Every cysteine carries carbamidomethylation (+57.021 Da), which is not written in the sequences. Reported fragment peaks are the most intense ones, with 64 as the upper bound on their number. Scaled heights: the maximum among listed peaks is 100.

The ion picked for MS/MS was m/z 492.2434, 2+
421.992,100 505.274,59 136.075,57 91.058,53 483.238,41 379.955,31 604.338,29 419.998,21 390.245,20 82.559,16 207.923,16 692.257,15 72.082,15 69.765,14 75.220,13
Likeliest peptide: ESYVDKSR [90%]
Monoisotopic mass: 982.4720 Da
Error: +0.3 ppm
Matched intensity: 44%
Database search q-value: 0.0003
Source protein: Peptidase S9, prolyl oligopeptidase active site domain protein (Fjoh_0636, A5FM97)
Protein positions: 478-485
Measured neutral mass: 982.472 Da
Order taken from the database: E1-Y3, K6-R8
Fragment annotation: 390.245 -> y3 | 505.274 -> y4 | 604.338 -> y5 | 483.238 -> p-H2O²⁺ | 72.082 -> imm. V | 136.075 -> imm. Y

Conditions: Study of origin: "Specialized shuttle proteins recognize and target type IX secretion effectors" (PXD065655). Sample species: Flavobacterium johnsoniae. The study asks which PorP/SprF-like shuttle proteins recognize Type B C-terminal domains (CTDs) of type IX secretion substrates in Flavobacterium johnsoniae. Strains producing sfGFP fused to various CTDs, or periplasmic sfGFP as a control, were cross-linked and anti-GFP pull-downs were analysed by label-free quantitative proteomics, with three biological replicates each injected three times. Experimental condition: strain: CJ1827 (streptomycin-resistant derivative of ATCC 17061); material: cell lysate; medium: Casitone Yeast Extract (CYE); extract: anti-GFP co-immunoprecipitation after DSSO cross-linking. Protease: trypsin. What were the spectra measured on? Q Exactive Plus. The software merged each recognised isotope cluster into one peak at charge 1.